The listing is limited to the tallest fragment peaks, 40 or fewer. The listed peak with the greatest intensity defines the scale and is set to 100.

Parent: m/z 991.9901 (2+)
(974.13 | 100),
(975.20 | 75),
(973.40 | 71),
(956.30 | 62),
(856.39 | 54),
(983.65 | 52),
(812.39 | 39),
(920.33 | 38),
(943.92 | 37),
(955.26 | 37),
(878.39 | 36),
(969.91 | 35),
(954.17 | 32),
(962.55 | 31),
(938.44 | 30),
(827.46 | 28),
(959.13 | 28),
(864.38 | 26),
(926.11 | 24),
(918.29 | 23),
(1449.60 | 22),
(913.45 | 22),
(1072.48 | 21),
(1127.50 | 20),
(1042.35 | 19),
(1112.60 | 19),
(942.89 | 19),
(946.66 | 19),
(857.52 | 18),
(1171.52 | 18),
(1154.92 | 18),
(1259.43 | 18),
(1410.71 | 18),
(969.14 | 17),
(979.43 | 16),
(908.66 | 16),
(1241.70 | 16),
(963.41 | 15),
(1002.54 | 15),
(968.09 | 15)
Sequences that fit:
* RGLC[Carbamidomethyl]SGPGAGEESPAATLPR (60%)
Fragment annotation:
- y_8, 812.39
- b_9, 856.39
- b_9 M+1, 857.52
- b_10, 913.45
- b_11, 1042.35
- y_11, 1127.50
- b_12, 1171.52

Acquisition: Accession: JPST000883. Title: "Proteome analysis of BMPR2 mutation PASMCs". Sample origin: Mus musculus. The sample: material: pulmonary artery smooth muscle cells; treatment: hypoxia. The proteins were cleaved with trypsin. Which instrument? Orbitrap Fusion ETD. Low-resolution MS/MS; allow 0.5 m/z on fragment masses.